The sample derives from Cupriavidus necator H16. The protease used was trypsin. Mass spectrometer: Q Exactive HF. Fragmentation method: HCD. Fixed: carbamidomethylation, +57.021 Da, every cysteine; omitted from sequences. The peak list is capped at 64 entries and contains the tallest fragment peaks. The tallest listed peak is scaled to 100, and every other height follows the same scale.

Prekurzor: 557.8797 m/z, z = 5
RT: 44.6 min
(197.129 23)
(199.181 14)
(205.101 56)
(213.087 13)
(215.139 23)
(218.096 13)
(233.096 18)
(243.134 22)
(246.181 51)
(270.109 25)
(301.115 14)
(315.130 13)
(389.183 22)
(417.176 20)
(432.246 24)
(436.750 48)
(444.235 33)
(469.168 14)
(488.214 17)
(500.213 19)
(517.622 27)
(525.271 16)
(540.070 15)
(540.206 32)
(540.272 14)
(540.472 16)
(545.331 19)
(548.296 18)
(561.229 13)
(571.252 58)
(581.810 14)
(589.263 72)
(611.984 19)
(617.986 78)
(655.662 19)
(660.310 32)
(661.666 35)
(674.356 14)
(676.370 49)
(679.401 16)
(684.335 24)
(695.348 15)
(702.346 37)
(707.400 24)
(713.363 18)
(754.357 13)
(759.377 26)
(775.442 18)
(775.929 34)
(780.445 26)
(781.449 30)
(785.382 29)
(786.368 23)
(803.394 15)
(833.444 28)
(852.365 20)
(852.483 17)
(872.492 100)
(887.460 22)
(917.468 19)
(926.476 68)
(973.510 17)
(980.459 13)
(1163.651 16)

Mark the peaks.
y2 +VK 246.181, y4 +GE 432.246, y5 +I 545.331, y6 +M 676.370, y7 +V 775.442, y8 +P 872.492, y8^2 436.750, y10 +YK 1163.651, y12^2 +HL 707.400, y13^2 +H 775.929, y13^3 517.622, y14^2 +N(+0.98) 833.444, y16^2 +GE 926.476, y16^3 617.986, y17^3 +M 661.666, y18^3 +T 695.348, b5 488.214, b6 +T 589.263, b7 +L 702.346, b8 +T 803.394, b21^3 785.382, y16-H2O^2 917.468, b6-H2O 571.252, b7-H2O 684.335, a7 674.356, internal-PV 197.129, internal-TM-CO 205.101, internal-PD 213.087, internal-TL 215.139, internal-TM 233.096, internal-PDG 270.109, internal-PDGF 417.176

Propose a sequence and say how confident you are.
APDGFTLTMGEN(+0.98)HHLYKPVMIGEVK, 98%

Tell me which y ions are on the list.
y2, y4, y5, y6, y7, y8, y10, y12, y13, y14, y16, y17 and y18.

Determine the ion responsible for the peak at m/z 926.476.
The signal at m/z 926.476 corresponds to y16^2, namely the last 16 residues (GENHHLYKPVMIGEVK), charge 2+.

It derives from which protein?
Putative branched-chain amino acid transport protein (ABC superfamily, peri_bind) (CNECB9_4980021, A0A1K0IN95), residues 359 to 383 (shared; other genes: 2).

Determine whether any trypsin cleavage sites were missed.
No site was missed.